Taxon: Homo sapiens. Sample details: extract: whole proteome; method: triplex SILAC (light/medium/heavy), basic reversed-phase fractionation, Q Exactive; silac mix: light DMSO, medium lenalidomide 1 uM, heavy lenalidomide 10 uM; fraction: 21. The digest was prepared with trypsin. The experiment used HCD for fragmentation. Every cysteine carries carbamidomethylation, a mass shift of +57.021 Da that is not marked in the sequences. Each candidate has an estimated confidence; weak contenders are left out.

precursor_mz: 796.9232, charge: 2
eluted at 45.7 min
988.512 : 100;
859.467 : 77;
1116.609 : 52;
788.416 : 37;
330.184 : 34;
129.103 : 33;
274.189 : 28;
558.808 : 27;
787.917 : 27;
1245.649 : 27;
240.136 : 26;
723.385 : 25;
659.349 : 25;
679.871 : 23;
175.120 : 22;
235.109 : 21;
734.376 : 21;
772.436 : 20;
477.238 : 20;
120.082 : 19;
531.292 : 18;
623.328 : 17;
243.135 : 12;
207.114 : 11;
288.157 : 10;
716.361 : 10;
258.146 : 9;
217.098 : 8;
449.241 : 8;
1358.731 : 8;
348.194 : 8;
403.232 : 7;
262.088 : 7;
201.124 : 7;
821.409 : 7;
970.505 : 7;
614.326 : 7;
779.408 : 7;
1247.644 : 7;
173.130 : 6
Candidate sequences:
1. FSLEKESLQQEVR: 99%
Calculated monoisotopic mass: 1591.8206 Da
Protein: TBC1 domain family member 2B (TBC1D2B, Q9UPU7)
Species: Homo sapiens
Observed mass: 1591.832 Da
Interpreted peaks: y8 = 988.51 | y7 = 859.47 | y9 = 1116.61 | precursor-17^2+ = 788.42 | b3-18 = 330.18 | y2 = 274.19 | y9^2+ = 558.81 | precursor-18^2+ = 787.92 | y10 = 1245.65 | int. EK-18 = 240.14 | y12^2+ = 723.39 | y5 = 659.35 | y11^2+ = 679.87 | y1 = 175.12 | b2 = 235.11 | b6 = 734.38 | y6 = 772.44 | b4 = 477.24 | Imm-F = 120.08 | y4 = 531.29 | y10^2+ = 623.33 | int. LE = 243.14 | a2 = 207.11 | b6-18 = 716.36 | int. EK = 258.15 | b2-18 = 217.10 | a4 = 449.24 | y11 = 1358.73 | b3 = 348.19 | y3 = 403.23 | int. SL = 201.12 | b7 = 821.41 | y8-18 = 970.51 | y10-18^2+ = 614.33 | int. SL-28 = 173.13